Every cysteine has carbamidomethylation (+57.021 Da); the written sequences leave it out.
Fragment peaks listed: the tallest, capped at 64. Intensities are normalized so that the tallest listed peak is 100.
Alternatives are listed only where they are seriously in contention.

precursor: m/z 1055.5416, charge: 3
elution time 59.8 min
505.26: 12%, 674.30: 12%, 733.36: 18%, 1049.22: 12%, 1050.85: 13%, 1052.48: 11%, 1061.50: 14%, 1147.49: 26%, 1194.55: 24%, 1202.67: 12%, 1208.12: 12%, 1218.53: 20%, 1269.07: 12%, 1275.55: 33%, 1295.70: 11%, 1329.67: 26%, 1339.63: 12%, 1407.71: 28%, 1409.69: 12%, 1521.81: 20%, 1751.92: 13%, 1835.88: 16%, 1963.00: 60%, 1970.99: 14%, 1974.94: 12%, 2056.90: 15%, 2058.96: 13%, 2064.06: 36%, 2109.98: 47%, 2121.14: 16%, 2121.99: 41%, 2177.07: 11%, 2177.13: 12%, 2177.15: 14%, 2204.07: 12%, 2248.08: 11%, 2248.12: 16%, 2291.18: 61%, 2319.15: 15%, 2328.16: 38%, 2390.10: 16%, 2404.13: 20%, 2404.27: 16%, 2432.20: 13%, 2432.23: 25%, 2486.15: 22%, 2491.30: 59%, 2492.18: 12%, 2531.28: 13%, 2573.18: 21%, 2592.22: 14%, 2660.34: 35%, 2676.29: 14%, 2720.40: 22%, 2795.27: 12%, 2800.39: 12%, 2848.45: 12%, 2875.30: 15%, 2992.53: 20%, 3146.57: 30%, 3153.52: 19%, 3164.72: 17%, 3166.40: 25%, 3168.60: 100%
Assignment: TASGEEVSINLTPNPSHLETVAALVEGICR (99%)
Chemical formula: C134H222N38O48S; Calculated monoisotopic mass: 3163.5819 Da; Precursor mass error: +6.6 ppm; Intensity explained: 34%; Residues the ladder does not order: T1-A2, S3-G4, P13-N14, P15-V21, G27-R30
Peaks accounted for: y4 (505.26), y6 (733.36), y16 (1751.92), y18 (1963.00), y19 (2064.06), y20 (2177.13), y21 (2291.18), y22 (2404.27), y23 (2491.30), y24++ (1295.70), y26 (2848.45), y28 (2992.53), b7 (674.30), b21 (2177.07), b22 (2248.12), b23 (2319.15), b24 (2432.23), b25 (2531.28), b26 (2660.34), b24-NH3++ (1208.12)

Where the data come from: Species: Chryseobacterium nematophagum. The sample: material: culture supernatant (secreted proteins); genotype: wild type; time: overnight culture; extract: TCA precipitation. Digestion: trypsin. MS instrument: timsTOF HT.